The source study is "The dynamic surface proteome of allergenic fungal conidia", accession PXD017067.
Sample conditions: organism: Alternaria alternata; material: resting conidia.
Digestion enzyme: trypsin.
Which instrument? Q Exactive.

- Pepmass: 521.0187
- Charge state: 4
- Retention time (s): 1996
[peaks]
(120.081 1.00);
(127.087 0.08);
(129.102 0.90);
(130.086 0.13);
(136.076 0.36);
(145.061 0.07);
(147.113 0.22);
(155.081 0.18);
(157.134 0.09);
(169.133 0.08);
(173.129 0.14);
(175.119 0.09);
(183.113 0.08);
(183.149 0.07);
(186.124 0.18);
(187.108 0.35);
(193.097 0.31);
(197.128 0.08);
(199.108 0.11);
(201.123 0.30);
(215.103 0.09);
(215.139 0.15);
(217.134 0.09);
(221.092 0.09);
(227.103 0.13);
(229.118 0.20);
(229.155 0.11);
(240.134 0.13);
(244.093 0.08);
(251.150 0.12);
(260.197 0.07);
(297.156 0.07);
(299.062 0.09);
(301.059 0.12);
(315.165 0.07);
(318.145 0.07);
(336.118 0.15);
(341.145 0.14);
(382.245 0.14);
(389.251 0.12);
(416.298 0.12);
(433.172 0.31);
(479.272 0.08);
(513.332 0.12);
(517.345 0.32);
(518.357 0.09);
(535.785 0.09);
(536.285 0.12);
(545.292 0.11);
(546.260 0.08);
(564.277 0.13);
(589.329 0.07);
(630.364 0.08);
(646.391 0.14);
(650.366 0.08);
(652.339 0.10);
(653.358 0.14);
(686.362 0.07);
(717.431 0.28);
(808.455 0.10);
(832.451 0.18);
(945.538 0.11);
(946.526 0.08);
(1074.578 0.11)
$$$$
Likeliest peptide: FPGYDIEGKELDAETLRK
Reliability: 0.90
Precursor mass error: -1.0 ppm | Matched intensity: 46% | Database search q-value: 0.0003 | Source protein: 60S ribosomal protein (AA0117_g7267, A0A177DFZ5) | Protein positions: 183-200 | Measured neutral mass: 2080.046 Da | Residues whose order the peaks leave open: F1-K9, L16-R17
Peak annotations:
120.081: imm. F
129.102: y1-H2O
136.076: imm. Y
517.345: y4
433.172: int(PGYD)
717.431: y6
147.113: y1
832.451: y7
336.118: int(GYD)
646.391: y5
130.086: y1-NH3
416.298: y3
945.538: y8
1074.578: y9
217.134: a2
318.145: int(PGY)
686.362: y12-NH3^2
315.165: int(EGK)
297.156: int(EGK-H2O)